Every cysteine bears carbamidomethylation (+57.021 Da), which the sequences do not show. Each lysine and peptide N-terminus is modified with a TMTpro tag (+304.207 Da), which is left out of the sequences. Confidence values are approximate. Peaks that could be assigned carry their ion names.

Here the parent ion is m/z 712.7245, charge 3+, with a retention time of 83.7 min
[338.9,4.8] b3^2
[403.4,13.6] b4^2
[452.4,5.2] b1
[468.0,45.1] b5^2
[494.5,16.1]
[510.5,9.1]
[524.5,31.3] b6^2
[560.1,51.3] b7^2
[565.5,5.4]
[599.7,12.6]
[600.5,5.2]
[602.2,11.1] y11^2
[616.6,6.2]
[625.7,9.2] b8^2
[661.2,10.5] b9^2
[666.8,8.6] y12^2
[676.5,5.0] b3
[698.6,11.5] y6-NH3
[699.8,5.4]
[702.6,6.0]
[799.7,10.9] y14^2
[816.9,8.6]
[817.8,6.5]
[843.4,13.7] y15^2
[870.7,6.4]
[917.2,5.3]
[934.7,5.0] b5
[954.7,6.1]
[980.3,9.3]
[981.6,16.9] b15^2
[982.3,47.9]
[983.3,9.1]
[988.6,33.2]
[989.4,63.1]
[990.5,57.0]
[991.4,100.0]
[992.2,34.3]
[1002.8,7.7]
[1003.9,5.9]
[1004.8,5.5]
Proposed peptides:
1. FSHEEIAMATVTALRR (99%)
Molecular formula: C87[13C]7H155N25[15N]2O27S | Theoretical neutral mass: 2135.1482 Da | Precursor error: +1.6 ppm | Backbone bonds with an ion: 10 of 15 | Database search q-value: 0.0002 | Protein match: Fructose-bisphosphate aldolase A (ALDOA, P04075) | Residues: 244-259 | Species: Homo sapiens | Observed mass: 2135.152 Da | Stretches of unproven order: T10-R15

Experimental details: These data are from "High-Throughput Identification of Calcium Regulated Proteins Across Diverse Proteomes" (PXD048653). The sample was taken from Homo sapiens. Conditions of this sample: strain: HEK293T; material: cell lysate, soluble fraction after heating; treatment: thermal gradient 42-62 °C (PISA). Proteins were digested with trypsin. These are CID spectra acquired on Orbitrap Eclipse. Low-resolution MS/MS; allow 0.5 m/z on fragment masses.